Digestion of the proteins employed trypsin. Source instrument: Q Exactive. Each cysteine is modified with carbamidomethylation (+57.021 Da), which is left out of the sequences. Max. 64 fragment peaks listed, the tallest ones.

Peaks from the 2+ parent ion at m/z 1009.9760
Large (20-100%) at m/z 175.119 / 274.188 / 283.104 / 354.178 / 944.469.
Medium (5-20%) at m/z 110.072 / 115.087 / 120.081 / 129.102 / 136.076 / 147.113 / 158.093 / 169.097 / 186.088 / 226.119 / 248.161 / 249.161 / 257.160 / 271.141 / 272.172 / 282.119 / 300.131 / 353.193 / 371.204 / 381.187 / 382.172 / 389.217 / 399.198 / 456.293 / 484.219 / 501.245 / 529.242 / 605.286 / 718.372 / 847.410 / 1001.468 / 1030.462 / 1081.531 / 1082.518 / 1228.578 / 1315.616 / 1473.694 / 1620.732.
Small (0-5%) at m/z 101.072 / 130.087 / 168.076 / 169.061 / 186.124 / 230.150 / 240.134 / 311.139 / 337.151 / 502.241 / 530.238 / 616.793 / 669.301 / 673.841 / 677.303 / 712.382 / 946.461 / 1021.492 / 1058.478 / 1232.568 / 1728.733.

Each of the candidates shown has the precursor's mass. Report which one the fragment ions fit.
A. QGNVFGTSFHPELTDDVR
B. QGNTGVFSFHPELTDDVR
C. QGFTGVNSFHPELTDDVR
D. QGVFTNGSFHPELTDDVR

A. b and y ions matched in the spectrum: 14 for A, 12 for B, 11 for C and 11 for D.

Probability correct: 99%
Fragment assignments:
a1: 101.072
Imm-H: 110.072
Imm-F: 120.081
a2: 158.093
b2-H2O: 168.076
b2-NH3: 169.061
y1: 175.119
b2: 186.088
y2-NH3: 257.160
int GNV: 271.141
y2: 274.188
b3-H2O: 282.119
b3-NH3: 283.104
b3: 300.131
y3-H2O: 371.204
b4-H2O: 381.187
b4-NH3: 382.172
y3: 389.217
b4: 399.198
b5-NH3: 529.242
y5: 605.286
y6: 718.372
y7: 847.410
y8: 944.469
precursor-NH3++: 1001.468
b10-NH3: 1058.478
y9: 1081.531
y10: 1228.578
y11: 1315.616
y13: 1473.694
b16-NH3: 1728.733